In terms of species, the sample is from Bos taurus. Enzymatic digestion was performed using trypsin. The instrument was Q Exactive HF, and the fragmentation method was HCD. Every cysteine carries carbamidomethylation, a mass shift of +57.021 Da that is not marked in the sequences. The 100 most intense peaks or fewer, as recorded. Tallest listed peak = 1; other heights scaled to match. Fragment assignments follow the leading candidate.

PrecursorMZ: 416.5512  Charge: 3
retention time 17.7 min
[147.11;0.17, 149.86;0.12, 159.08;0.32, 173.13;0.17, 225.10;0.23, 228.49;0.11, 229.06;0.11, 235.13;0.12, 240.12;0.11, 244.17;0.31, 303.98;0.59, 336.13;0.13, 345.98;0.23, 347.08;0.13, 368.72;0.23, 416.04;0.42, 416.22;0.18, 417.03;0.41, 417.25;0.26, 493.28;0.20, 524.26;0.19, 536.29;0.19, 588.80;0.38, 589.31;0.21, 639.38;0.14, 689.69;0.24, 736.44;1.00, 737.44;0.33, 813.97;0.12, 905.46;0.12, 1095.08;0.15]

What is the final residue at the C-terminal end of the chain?
Lysine (K)

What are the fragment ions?
y1 (147.11); b2 (159.08); internal SH (225.10); y2 (244.17); y7(2+) (368.72); internal PPVAQ (493.28); y10-H2O(2+) (536.29); y11(2+) (588.80); y6 (639.38); y7 (736.44); y7 iso1 (737.44)

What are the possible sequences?
ASESHPPVAQPK
Probability: 99%